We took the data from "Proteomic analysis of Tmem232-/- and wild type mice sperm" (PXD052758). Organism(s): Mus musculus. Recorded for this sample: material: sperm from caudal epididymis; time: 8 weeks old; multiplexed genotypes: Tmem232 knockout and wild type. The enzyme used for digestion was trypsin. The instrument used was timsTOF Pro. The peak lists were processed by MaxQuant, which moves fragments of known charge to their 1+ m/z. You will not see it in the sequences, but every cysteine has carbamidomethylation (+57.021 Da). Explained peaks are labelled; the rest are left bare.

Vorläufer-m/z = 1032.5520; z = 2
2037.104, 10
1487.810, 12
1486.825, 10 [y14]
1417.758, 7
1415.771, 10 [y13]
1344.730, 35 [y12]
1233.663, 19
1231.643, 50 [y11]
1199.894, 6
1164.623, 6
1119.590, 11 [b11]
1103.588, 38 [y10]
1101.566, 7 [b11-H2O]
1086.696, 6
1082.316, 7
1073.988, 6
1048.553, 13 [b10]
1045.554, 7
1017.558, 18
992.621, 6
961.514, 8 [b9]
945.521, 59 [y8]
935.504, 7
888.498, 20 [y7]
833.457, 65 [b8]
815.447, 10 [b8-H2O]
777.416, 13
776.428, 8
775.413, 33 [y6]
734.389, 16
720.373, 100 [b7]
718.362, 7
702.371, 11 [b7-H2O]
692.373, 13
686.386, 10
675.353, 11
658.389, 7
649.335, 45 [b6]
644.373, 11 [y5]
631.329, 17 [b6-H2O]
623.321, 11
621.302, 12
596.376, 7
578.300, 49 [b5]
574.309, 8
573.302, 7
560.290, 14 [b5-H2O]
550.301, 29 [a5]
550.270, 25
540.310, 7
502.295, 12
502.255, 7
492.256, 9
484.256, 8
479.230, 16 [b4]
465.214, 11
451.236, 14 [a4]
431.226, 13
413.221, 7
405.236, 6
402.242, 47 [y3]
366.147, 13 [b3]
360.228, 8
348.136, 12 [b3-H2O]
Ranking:
- FSMLVAAIQSAGLMEILNR, probability 0.99
Elemental formula: C91H154N24O26S2; Theoretical neutral mass: 2063.0908 Da; Cleavages seen: 13 of 18; Protein: Transforming growth factor-beta-induced protein ig-h3 (Tgfbi, P82198); Residues: 515-533; Species: Mus musculus; Residues whose order the peaks leave open: F1-M3, E15-I16, L17-R19